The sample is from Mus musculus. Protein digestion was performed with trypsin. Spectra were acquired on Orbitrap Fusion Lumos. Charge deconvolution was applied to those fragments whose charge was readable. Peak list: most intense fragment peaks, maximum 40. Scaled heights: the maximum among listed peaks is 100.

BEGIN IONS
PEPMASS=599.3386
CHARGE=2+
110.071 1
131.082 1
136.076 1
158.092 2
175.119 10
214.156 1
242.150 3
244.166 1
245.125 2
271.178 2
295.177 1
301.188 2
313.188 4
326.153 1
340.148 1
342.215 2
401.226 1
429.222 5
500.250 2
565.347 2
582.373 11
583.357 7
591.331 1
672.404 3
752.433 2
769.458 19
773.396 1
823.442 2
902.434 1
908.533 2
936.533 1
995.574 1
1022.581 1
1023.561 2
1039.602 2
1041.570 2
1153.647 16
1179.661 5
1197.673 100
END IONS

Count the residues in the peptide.
A total of 10 residues.

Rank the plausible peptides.
  [+57.0215]-TNRPPLSLSR 0.85

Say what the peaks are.
parent 1197.67 | y7 769.46 | y1 175.12 | b3 429.22 | y6 672.40 | b9 1023.56 | y8-NH3 908.53 | b7 823.44 | y7-NH3 752.43 | y1-NH3 158.09 | a2 245.13 | y9 1039.60 | a1 131.08 | a3 401.23 | y9-NH3 1022.58 | b8 936.53

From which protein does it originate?
Large ribosomal subunit protein eL18 (Rpl18, P35980), residues 56 to 65.

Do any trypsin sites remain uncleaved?
No, none.

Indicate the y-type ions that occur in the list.
y1, y6, y7 and y9.

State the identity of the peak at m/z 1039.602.
You are looking at y9 at m/z 1039.602, which corresponds to the last 9 residues (NRPPLSLSR), charge 1+.